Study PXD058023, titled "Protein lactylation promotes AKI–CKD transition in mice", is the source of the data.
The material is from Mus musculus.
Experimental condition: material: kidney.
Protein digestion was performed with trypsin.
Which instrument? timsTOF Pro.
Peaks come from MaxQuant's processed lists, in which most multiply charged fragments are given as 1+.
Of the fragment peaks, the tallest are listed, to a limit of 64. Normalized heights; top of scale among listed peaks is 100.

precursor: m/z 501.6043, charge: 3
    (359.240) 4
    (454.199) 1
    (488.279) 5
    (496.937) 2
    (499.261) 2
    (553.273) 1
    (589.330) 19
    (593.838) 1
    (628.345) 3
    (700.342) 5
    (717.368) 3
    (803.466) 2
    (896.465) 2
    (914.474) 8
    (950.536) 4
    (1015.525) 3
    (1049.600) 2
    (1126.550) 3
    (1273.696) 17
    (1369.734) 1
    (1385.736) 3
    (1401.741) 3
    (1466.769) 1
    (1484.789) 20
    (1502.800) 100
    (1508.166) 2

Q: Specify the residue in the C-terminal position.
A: R, that is, arginine.

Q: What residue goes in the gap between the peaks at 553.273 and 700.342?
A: The two peaks differ by 147.069; this matches phenylalanine (F), residue mass 147.068.

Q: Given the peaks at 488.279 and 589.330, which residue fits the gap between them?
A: With a residue mass of 101.048, threonine (T) matches the gap of 101.051.

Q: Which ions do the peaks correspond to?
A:
mz,ion
359.240,y3 +LAR
488.279,y4 +E
589.330,y5 +T
803.466,y6 +K[+86.0368]
950.536,y7 +F
1049.600,y8 +V
593.838,y9 2+ +H
1273.696,y10 +S
1401.741,y11 +Q
454.199,b4
553.273,b5 +V
700.342,b6 +F
914.474,b7 +K[+86.0368]
1015.525,b8 +T
628.345,y10-H2O 2+
896.465,b7-H2O
499.261,b8-H2O 2+
1126.550,b9-H2O
1502.800,precursor

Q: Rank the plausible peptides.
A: TQSHVFK[+86.0368]TELAR
Assignment confidence: 90%
Alternative assignments: nothing close

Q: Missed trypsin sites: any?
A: It has none.

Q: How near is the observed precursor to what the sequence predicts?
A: Error in ppm: +1.4 (calculated m/z 501.6036).

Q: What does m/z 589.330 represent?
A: Peak m/z 589.330 -> y5: the last 5 residues (TELAR), charge 1+.